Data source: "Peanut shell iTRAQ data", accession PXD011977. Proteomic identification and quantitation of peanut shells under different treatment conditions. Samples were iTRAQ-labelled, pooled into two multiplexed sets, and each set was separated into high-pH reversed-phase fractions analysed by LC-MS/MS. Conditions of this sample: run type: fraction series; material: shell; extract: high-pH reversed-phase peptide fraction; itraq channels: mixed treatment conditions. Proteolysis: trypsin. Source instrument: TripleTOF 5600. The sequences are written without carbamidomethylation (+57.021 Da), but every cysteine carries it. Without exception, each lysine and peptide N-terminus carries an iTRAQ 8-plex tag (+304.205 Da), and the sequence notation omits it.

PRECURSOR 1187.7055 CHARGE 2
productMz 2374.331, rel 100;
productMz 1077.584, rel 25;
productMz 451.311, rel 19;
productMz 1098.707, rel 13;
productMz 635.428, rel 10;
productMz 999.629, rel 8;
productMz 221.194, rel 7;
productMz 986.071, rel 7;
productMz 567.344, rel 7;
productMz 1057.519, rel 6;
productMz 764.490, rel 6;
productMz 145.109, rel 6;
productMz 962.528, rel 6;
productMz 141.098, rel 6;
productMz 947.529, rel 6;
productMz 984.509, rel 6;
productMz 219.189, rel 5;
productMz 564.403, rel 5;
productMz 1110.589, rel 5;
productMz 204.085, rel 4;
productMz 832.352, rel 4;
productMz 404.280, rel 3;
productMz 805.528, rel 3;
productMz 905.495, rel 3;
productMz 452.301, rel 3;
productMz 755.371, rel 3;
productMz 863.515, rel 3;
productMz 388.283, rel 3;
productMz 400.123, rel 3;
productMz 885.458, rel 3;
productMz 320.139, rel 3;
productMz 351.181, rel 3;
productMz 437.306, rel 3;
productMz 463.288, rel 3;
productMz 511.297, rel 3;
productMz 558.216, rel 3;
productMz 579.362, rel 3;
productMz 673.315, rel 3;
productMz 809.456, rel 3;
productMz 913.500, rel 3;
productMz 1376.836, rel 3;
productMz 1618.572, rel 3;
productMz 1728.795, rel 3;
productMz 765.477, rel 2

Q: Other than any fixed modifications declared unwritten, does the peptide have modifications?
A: No, there is none to report.

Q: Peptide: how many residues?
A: The peptide has 13 residues.

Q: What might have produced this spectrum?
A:
- VYKVPSNDVEALK - 99%

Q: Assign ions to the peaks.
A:
  451.311 y1
  1098.707 b4
  635.428 y3
  999.629 b3
  986.071 y12²⁺
  567.344 b2
  764.490 y4
  962.528 b12²⁺
  564.403 y2
  404.280 b1

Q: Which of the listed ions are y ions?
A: y1, y2, y3, y4 and y12.